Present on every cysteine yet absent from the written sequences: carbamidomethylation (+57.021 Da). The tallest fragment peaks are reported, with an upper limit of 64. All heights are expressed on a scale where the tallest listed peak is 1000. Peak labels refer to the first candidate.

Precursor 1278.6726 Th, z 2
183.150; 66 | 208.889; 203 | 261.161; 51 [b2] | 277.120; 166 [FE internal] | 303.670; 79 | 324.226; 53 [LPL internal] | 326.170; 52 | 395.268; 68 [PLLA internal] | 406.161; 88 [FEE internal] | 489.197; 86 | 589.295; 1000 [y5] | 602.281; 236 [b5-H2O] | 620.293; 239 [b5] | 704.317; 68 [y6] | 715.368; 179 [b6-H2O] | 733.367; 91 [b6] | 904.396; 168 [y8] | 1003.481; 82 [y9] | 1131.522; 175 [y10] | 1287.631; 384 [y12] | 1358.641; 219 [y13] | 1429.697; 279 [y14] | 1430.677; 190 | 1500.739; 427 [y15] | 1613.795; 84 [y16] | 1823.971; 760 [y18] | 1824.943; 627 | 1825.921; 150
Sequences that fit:
1. IFEETLPLLAAAGVQVAEDPETSR: confident
Mods: none
Mass error: +7.3 ppm
Precursor neutral mass: 2555.331 Da
Residues whose order the peaks leave open: I1-F2, E3-T5, P7-L8, G13-V14, A17-E18, P20-R24

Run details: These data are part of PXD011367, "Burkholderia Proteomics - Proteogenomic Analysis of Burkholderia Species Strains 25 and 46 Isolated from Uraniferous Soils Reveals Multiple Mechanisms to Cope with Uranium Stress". The biological material was derived from Burkholderia sp. H5.7(2011). Sample conditions: strain: SRS-46; genome: SAMN08567954; material: cells; treatment: uranyl nitrate; dose: 1000 µM uranium; time: 1 day; medium: 4 M medium with 0.04% yeast extract. Proteins were cut into peptides with trypsin. Note that the instrument was Q Exactive.